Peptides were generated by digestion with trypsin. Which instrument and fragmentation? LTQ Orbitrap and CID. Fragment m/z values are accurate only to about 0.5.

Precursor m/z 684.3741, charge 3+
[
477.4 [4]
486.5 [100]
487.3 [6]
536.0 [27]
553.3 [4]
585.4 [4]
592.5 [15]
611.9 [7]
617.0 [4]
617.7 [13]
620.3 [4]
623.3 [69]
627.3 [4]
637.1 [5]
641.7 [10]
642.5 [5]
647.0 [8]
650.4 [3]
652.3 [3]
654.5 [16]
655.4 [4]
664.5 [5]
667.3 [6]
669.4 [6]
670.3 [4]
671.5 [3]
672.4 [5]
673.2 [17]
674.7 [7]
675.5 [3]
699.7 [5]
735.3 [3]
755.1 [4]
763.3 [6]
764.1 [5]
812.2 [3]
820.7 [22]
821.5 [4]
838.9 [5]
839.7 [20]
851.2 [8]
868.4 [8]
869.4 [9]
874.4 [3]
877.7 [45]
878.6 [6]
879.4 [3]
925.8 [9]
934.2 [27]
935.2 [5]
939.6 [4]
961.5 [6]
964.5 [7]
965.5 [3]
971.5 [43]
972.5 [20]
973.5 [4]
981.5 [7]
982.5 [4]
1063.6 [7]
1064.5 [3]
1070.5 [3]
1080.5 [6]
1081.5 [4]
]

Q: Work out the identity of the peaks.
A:
* 553.3 = y4
* 874.4 = y7
* 971.5 = y8
* 486.5 = y8 2+
* 1070.5 = y9
* 536.0 = y9 2+
* 592.5 = y10 2+
* 763.3 = y13 2+
* 820.7 = y14 2+
* 877.7 = y15 2+
* 934.2 = y16 2+
* 623.3 = y16 3+
* 647.0 = y17 3+
* 868.4 = b8
* 981.5 = b9
* 1080.5 = b10
* 654.5 = y5 or b6
* 972.5 = y8 M+1
* 982.5 = b9 M+1
* 1081.5 = b10 M+1

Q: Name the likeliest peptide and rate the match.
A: LALNNQDVIVPGYTHLQR
Certainty: almost certain
Other candidates: none close

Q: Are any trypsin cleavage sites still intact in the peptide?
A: No site was missed.